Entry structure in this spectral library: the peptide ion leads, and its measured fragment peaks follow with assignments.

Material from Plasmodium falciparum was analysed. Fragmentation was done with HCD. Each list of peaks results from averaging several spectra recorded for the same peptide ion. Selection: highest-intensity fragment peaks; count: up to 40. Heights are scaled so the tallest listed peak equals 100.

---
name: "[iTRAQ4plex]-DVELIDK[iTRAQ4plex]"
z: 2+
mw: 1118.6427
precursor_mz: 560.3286
moz: [975.55,974.55,957.54,860.52,829.45,761.46,743.44,714.42,687.42,632.41,617.35,601.33,573.34,551.33,537.33,519.33,488.25,460.25,457.23,406.24,359.20,344.15,342.20,331.21,291.21,289.21,260.14,246.19,243.13,229.12,228.18,215.10,201.12,199.18,188.15,187.11,175.12,145.11,136.08,110.07]
rel: [39,2,2,20,14,20,6,6,1,27,4,33,5,5,1,31,57,8,3,34,16,8,3,9,100,2,55,2,2,4,5,4,2,9,19,3,2,27,3,11]
ann: [null,null,null,"y6","b6","y5","y5-H2O","b5",null,"y4",null,"b4","a4","precursor-H2O++",null,"y3","b3","a3",null,"y2","b2",null,"int VEL","a2","y1",null,"b1",null,"int EL","int VE",null,null,"int VE-CO",null,null,null,null,"whole tag",null,null]
Confidence in the match: near certain, 99%

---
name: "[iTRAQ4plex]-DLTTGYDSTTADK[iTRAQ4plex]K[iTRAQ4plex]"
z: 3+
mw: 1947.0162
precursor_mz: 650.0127
moz: [1155.58,1154.56,910.43,902.47,850.53,788.41,749.48,737.89,687.37,678.44,632.34,563.41,519.81,474.27,456.26,425.77,420.26,419.31,404.30,402.25,390.28,373.22,345.23,301.20,291.22,282.21,276.16,260.14,258.15,228.18,201.12,188.15,175.12,147.11,145.11,145.11,136.08,130.09,129.10,110.07]
rel: [11,15,17,12,15,10,13,13,14,10,17,40,38,12,16,11,12,15,26,9,12,15,9,9,100,61,9,46,13,10,11,13,11,24,8,49,58,16,28,43]
ann: [null,null,"b7",null,"y5","y12++","y4","y11++","y10++","y3","b5","y2","y7++","b3","b3-H2O","y5++",null,null,null,null,null,"b2","a2",null,"y1","y2++",null,"b1",null,null,null,null,null,null,null,"whole tag","imm. Y",null,null,null]
Confidence in the match: near certain, 99%